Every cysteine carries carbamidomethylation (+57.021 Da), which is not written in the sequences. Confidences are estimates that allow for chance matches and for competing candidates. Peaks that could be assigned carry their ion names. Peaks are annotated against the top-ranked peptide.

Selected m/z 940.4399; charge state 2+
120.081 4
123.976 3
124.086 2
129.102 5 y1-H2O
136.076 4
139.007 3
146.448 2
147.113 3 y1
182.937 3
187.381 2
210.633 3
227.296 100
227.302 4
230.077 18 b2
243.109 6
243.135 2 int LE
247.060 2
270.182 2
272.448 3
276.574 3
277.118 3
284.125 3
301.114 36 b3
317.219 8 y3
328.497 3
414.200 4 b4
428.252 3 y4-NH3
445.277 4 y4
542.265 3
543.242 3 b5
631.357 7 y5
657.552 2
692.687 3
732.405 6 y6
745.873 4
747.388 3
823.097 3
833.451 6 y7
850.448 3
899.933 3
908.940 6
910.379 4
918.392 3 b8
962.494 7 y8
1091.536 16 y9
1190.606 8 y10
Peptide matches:
  NDALEM[+15.9949]VEETTWQGLK [high, 99%]
Mods: oxidation on M6
Elemental formula: C80H126N20O30S
Precursor mass error: -0.9 ppm
Matched intensity: 42%
Backbone bonds with an ion: 13 of 15
Protein: Very long-chain specific acyl-CoA dehydrogenase, mitochondrial (ACADVL, P49748)
Position in protein: 122-137
Observed mass: 1878.865 Da
Residues the ladder does not order: N1-D2, G14-L15

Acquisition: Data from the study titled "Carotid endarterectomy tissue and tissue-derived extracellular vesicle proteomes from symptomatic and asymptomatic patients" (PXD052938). The biological source of the sample is Homo sapiens. The protein sample was treated with trypsin for digestion. Acquisition details: instrument Orbitrap Exploris 480, fragmentation HCD.